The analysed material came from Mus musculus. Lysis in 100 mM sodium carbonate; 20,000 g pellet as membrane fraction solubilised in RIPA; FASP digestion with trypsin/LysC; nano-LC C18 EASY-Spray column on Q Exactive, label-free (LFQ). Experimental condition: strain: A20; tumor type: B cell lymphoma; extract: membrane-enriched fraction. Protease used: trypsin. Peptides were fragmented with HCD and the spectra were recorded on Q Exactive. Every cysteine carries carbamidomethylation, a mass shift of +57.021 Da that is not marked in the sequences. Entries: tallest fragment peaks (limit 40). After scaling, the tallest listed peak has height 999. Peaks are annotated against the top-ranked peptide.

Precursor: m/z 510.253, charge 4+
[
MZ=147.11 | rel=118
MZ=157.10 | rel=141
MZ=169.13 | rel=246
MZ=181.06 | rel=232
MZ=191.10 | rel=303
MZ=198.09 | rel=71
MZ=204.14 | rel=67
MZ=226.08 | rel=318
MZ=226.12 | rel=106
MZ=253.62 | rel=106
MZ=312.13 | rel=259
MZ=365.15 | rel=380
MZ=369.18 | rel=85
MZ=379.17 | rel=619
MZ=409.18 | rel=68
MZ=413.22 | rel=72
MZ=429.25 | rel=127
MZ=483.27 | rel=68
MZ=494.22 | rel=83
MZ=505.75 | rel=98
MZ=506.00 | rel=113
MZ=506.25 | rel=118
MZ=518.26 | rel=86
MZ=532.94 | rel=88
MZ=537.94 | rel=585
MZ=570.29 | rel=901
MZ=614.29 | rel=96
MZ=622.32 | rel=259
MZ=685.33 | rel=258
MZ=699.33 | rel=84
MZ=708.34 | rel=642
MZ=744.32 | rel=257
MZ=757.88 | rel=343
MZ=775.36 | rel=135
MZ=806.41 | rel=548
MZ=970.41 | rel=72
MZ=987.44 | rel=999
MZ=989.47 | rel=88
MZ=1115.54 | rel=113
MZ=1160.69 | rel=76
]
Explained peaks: 147.11 (y1 +K), 518.26 (y4 +QNE), 775.36 (y6 +QE), 987.44 (y8 +PD), 494.22 (y8^2), 1115.54 (y9 +K), 622.32 (y10^2 +K), 708.34 (y12^2 +GD), 757.88 (y13^2 +V), 806.41 (y14^2 +P), 537.94 (y14^3), 570.29 (y15^3 +P), 970.41 (y8-17), 699.33 (y12-18^2), 226.08 (b2-17), 312.13 (b3-18), 409.18 (b4-18), 505.75 (precursor-18^4), 506.00 (precursor-17^4), 157.10 (internal VG), 369.18 (internal PVGD), 429.25 (internal GDKK), 506.25 (precursor-17^4+i)
Putative peptide: QNSPPVGDKKPDQEQNEK (prob. 0.99)
PTMs: none; Cleavages seen: 10 of 17; Measured neutral mass: 2036.983 Da; Order not shown by the fragments: Q1-S3, G7-D8, P11-D12, Q13-E14, Q15-E17